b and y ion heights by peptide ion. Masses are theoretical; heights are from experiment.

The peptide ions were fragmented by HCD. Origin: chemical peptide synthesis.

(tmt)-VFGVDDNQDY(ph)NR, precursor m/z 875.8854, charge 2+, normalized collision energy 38
(175.12, 40%) = y1
(289.16, 7%) = y2
(329.24, 100%) = b1
(476.31, 32%) = b2
(532.19, 57%) = y3
(533.33, 35%) = b3
(632.40, 24%) = b4
(647.22, 9%) = y4
(747.42, 33%) = b5
(775.28, 1%) = y5
(862.45, 36%) = b6
(889.32, 46%) = y6
(976.49, 9%) = b7
(1004.35, 23%) = y7
(1104.55, 4%) = b8
(1119.37, 7%) = y8
(1218.44, 2%) = y9
(1219.58, 12%) = b9
(1275.46, 9%) = y10
(1422.53, 16%) = y11
(1462.61, 1%) = b10
(1576.65, 5%) = b11

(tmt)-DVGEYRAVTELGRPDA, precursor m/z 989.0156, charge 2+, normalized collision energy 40
(205.08, 8%) = y2
(302.13, 60%) = y3
(345.20, 100%) = b1
(458.24, 5%) = y4
(501.29, 22%) = b3
(515.26, 7%) = y5
(610.83, 3%) = b9^2+
(628.34, 32%) = y6
(630.33, 56%) = b4
(674.35, 23%) = y12^2+
(675.35, 21%) = b10^2+
(731.89, 8%) = b11^2+
(757.38, 3%) = y7
(760.40, 7%) = b12^2+
(767.39, 3%) = y14^2+
(793.39, 15%) = b5
(816.92, 58%) = y15^2+
(838.45, 15%) = b13^2+
(858.43, 13%) = y8
(886.98, 5%) = b14^2+
(944.49, 22%) = b15^2+
(949.49, 7%) = b6
(957.50, 17%) = y9
(1028.54, 21%) = y10
(1349.69, 7%) = b10
(1519.80, 4%) = b12

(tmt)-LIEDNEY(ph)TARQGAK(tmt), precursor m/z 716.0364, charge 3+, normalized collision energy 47
(343.25, 100%) = b1
(376.28, 40%) = y1
(394.75, 3%) = y5^2+
(430.27, 5%) = y6^2+
(447.31, 13%) = y2
(456.34, 35%) = b2
(480.79, 2%) = y7^2+
(504.33, 33%) = y3
(585.38, 16%) = b3
(602.31, 2%) = y8^2+
(632.39, 13%) = y4
(700.41, 32%) = b4
(723.85, 2%) = y10^2+
(814.45, 14%) = b5
(943.49, 12%) = b6
(1186.52, 1%) = b7

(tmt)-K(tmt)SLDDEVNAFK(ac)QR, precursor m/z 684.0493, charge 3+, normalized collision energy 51
(175.12, 100%) = y1
(294.22, 15%) = b1^2+
(303.18, 16%) = y2
(337.73, 17%) = b2^2+
(394.28, 7%) = b3^2+
(451.79, 41%) = b4^2+
(509.30, 93%) = b5^2+
(573.82, 32%) = b6^2+
(587.43, 7%) = b1
(620.35, 6%) = y4
(623.36, 4%) = b7^2+
(674.46, 3%) = b2
(680.38, 4%) = b8^2+
(691.39, 6%) = y5
(789.43, 3%) = b10^2+
(805.43, 5%) = y6
(902.57, 4%) = b4
(904.50, 4%) = y7
(1017.60, 10%) = b5
(1033.54, 4%) = y8
(1146.64, 2%) = b6
(1148.57, 2%) = y9

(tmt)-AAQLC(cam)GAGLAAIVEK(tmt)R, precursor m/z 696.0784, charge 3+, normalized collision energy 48
(175.12, 42%) = y1
(266.69, 20%) = y2^2+
(301.21, 62%) = b1
(372.24, 64%) = b2
(380.75, 2%) = y4^2+
(437.29, 1%) = y5^2+
(472.81, 1%) = y6^2+
(500.30, 100%) = b3
(508.33, 3%) = y7^2+
(532.38, 20%) = y2
(564.87, 1%) = y8^2+
(593.38, 1%) = y9^2+
(613.39, 28%) = b4
(657.41, 1%) = y11^2+
(661.42, 4%) = y3
(737.42, 2%) = y12^2+
(760.49, 6%) = y4
(773.42, 9%) = b5
(830.44, 13%) = b6
(901.48, 9%) = b7
(944.61, 6%) = y6
(958.50, 18%) = b8
(1015.65, 7%) = y7
(1071.58, 3%) = b9
(1128.73, 2%) = y8
(1142.62, 2%) = b10
(1185.75, 4%) = y9
(1213.66, 1%) = b11
(1256.79, 1%) = y10
(1313.81, 3%) = y11
(1473.84, 1%) = y12

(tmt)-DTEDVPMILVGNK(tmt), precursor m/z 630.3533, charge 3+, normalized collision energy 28
(323.71, 4%) = y4^2+
(376.28, 9%) = y1
(380.25, 3%) = y5^2+
(490.32, 17%) = y2
(547.34, 100%) = y3
(550.84, 6%) = y8^2+
(646.41, 44%) = y4
(690.31, 10%) = b4
(759.49, 15%) = y5
(789.38, 60%) = b5
(872.58, 4%) = y6
(1017.48, 44%) = b7
(1130.56, 19%) = b8
(1243.64, 5%) = b9

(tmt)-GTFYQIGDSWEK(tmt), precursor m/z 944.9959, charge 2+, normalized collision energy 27
(287.19, 9%) = b1
(376.28, 53%) = y1
(388.24, 19%) = b2
(505.32, 19%) = y2
(535.31, 23%) = b3
(691.40, 11%) = y3
(698.37, 30%) = b4
(778.43, 100%) = y4
(826.43, 43%) = b5
(893.46, 10%) = y5
(939.51, 44%) = b6
(950.48, 58%) = y6
(996.54, 6%) = b7
(1063.56, 27%) = y7
(1111.56, 68%) = b8
(1191.62, 14%) = y8
(1198.59, 9%) = b9
(1354.68, 14%) = y9
(1384.67, 5%) = b10
(1501.75, 5%) = y10
(1513.72, 13%) = b11
(1602.80, 5%) = y11

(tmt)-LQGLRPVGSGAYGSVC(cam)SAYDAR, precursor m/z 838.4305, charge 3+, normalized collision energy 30
(175.12, 23%) = y1
(246.16, 100%) = y2
(343.25, 18%) = b1
(361.18, 4%) = y3
(399.26, 11%) = b5^2+
(471.31, 5%) = b2
(497.32, 4%) = b7^2+
(528.33, 3%) = b3
(569.35, 3%) = b9^2+
(595.28, 4%) = y5
(633.38, 8%) = b11^2+
(641.42, 4%) = b4
(682.32, 4%) = y6
(714.91, 8%) = b12^2+
(743.42, 9%) = b13^2+
(786.94, 12%) = b14^2+
(836.47, 10%) = b15^2+
(842.35, 11%) = y7
(916.49, 9%) = b16^2+
(960.00, 7%) = b17^2+
(995.52, 8%) = b18^2+
(1077.05, 6%) = b19^2+
(1085.47, 15%) = y10
(1086.02, 11%) = y21^2+
(1134.57, 60%) = b20^2+
(1170.09, 8%) = b21^2+
(1248.53, 4%) = y11
(1716.76, 5%) = y17

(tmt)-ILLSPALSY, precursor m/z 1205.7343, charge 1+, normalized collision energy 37
(269.11, 3%) = y2
(343.25, 74%) = b1
(456.34, 100%) = b2
(550.29, 3%) = y5
(569.42, 58%) = b3
(656.45, 36%) = b4
(753.51, 2%) = b5
(824.54, 9%) = b6
(937.63, 2%) = b7

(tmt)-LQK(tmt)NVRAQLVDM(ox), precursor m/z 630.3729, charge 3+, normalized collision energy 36
(166.05, 47%) = y1
(281.08, 53%) = y2
(343.25, 24%) = b1
(414.79, 18%) = b3^2+
(471.31, 12%) = b2
(471.81, 29%) = b4^2+
(521.34, 29%) = b5^2+
(599.40, 18%) = b6^2+
(634.91, 24%) = b7^2+
(698.94, 71%) = b8^2+
(755.49, 100%) = b9^2+
(773.93, 6%) = y11^2+
(805.02, 47%) = b10^2+
(862.53, 65%) = b11^2+

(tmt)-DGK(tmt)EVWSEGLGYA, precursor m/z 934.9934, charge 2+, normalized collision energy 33
(253.12, 20%) = y2
(310.14, 6%) = y3
(345.20, 50%) = b1
(402.22, 3%) = b2
(423.22, 1%) = y4
(587.34, 36%) = b6^2+
(630.85, 29%) = b7^2+
(695.37, 45%) = b8^2+
(723.89, 100%) = b9^2+
(759.48, 5%) = b3
(780.43, 25%) = b10^2+
(808.94, 39%) = b11^2+
(888.52, 15%) = b4
(890.47, 7%) = b12^2+
(987.59, 11%) = b5
(1173.67, 4%) = b6
(1260.70, 3%) = b7
(1389.74, 2%) = b8
(1446.76, 3%) = b9
(1524.79, 1%) = y12

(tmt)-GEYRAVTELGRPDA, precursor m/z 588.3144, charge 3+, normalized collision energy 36
(205.08, 11%) = y2
(287.19, 7%) = b1
(302.13, 70%) = y3
(368.20, 59%) = b4^2+
(416.23, 84%) = b2
(503.78, 9%) = b7^2+
(515.26, 27%) = y5
(568.30, 84%) = b8^2+
(579.30, 25%) = b3
(624.84, 27%) = b9^2+
(628.34, 50%) = y6
(653.35, 61%) = b10^2+
(674.35, 100%) = y12^2+
(757.38, 27%) = y7
(858.43, 61%) = y8
(957.50, 25%) = y9
(1028.54, 27%) = y10